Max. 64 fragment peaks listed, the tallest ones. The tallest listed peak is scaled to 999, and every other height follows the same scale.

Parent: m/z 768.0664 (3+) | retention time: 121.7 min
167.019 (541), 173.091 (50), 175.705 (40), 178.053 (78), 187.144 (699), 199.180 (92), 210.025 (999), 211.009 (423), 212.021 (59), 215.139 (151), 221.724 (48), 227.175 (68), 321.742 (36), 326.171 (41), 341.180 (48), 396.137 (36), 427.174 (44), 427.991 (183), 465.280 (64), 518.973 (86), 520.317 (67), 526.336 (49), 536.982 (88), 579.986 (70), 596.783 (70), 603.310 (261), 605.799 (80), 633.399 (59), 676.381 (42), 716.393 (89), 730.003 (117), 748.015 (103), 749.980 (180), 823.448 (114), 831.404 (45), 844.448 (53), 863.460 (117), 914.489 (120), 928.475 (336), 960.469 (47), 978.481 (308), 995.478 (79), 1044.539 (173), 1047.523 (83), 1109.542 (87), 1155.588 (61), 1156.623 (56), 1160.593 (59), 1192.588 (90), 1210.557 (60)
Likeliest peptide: TIAEEAAYGIKNIPDLPSNASK 90%
Modified residues: none; Formula: C101H164N26O35; Error: -3.4 ppm; Matched intensity: 27%; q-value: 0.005; Measured neutral mass: 2301.177 Da; Order not fixed by the main ion series: T1-I2, A3-A6, A7-K11, N12-I13, P14-D15, P17-K22
Peak identities:
a2 187.144
b2 215.139
internal IPD 326.171
y6 603.310
y7 716.393
y16^2 844.448
y9 928.475
y20^2 1044.539
y11 1155.588

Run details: The study covers Leishmania tarentolae and Trypanosoma cruzi cruzi. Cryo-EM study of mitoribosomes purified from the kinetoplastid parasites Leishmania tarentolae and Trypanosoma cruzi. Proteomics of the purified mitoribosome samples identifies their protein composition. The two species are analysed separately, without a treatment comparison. Protein cleavage by trypsin. The instrument was Q Exactive.